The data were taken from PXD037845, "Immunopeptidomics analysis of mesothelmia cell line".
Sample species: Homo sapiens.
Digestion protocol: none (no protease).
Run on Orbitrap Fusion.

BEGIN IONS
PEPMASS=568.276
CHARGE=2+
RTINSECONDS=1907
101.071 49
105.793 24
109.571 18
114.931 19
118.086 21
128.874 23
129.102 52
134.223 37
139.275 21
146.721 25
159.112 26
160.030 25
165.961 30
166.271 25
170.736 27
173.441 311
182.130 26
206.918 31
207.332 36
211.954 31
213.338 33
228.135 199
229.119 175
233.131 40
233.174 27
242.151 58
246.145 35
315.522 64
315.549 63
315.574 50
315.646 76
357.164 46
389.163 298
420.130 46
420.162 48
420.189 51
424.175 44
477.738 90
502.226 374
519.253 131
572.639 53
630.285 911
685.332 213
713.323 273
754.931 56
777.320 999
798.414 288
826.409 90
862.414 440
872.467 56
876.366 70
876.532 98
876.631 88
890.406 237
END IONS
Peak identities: {"118.086": "y1", "246.145": "y2", "502.226": "b4", "630.285": "b5", "315.646": "b5 2+", "777.320": "b6", "389.163": "b6 2+", "890.406": "b7", "228.135": "y2-H2O", "229.119": "y2-NH3", "713.323": "b6-CH4SO", "826.409": "b7-CH4SO", "862.414": "a7", "242.151": "internal LQ", "101.071": "imm(Q)"}
Ranking: {"RETDQM[Oxidation]LQV": 0.99}
Modifications: oxidation on M6; Formula: C45H78N14O18S; Theoretical neutral mass: 1134.5339 Da; Intensity explained: 63%; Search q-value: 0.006; Protein match: Utrophin (UTRN, P46939); Position in protein: 1340-1348; Organism: Homo sapiens; Precursor neutral mass: 1134.537 Da